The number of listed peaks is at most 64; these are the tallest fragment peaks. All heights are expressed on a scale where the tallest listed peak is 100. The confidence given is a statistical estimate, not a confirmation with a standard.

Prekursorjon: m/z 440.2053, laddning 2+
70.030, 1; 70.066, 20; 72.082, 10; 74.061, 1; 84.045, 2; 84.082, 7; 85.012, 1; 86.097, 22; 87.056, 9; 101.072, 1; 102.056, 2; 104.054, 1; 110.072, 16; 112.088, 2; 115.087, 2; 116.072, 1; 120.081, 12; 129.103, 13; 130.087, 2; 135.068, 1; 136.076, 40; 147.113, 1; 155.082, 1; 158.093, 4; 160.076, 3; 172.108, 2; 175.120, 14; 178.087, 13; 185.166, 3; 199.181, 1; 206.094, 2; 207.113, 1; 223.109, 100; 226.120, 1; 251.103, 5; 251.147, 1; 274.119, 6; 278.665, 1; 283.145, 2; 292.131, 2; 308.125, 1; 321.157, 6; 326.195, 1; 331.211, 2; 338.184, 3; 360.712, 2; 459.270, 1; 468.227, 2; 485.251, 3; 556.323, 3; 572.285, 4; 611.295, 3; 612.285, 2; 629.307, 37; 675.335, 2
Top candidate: SYGSFYR
Confidence in the match: firm
Mods: none | Calculated monoisotopic mass: 878.3923 Da | Error: +4.3 ppm | Matched intensity: 61% | Bond coverage: 5 of 6 | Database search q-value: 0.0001 | Measured neutral mass: 878.396 Da | Order not shown by the fragments: S1-Y2
Explained peaks: 175.120 y1 +R, 338.184 y2 +Y, 485.251 y3 +F, 572.285 y4 +S, 629.307 y5 +G, 251.103 b2 +SY, 308.125 b3 +G, 158.093 y1-17, 321.157 y2-17, 468.227 y3-17, 611.295 y5-18, 612.285 y5-17, 223.109 a2, 274.119 int(GSF-18), 292.131 int(GSF), 112.088 imm R-17, 120.081 imm F, 136.076 imm Y

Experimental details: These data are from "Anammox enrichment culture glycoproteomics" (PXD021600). Species listed for the study: Candidatus Kuenenia stuttgartensis and Candidatus Brocadia sapporoensis. The sample: material: enrichment culture biomass. Protein cleavage by trypsin. The peptide ions were fragmented by HCD; the mass spectrometer was Q Exactive.